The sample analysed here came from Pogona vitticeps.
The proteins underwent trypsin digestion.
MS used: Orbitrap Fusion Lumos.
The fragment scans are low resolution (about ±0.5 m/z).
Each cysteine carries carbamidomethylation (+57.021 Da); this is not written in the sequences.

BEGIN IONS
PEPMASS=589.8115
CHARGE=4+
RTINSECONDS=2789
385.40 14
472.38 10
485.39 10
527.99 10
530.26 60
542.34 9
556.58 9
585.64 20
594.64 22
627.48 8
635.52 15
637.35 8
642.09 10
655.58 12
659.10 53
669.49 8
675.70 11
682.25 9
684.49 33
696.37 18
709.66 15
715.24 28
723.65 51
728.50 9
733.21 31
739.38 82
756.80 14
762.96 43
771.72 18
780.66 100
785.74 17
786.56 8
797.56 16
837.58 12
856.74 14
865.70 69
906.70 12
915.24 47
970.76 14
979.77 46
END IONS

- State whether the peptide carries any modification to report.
  No, none to report.

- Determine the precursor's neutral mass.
  2355.217 Da, the result of (m/z minus 1.00728) times 4.

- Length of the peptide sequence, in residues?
  22 amino acid residues.

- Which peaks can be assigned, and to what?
  y5	635.52
y10++	594.64
y11++ +E	659.10
y12++ +E	723.65
y13++ +N	780.66
y15++ +GL	865.70
y16++ +V	915.24
y17++ +E	979.77
y18+++ +K	696.37
b7	627.48
b8 +G	684.49
b9 +L	797.56

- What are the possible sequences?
  AAAGKEVGLNEEEPRVAPYSLR
Estimated probability: 0.99

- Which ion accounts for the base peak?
  What appears at m/z 780.66 is y13++, namely the last 13 residues (NEEEPRVAPYSLR), charge 2+.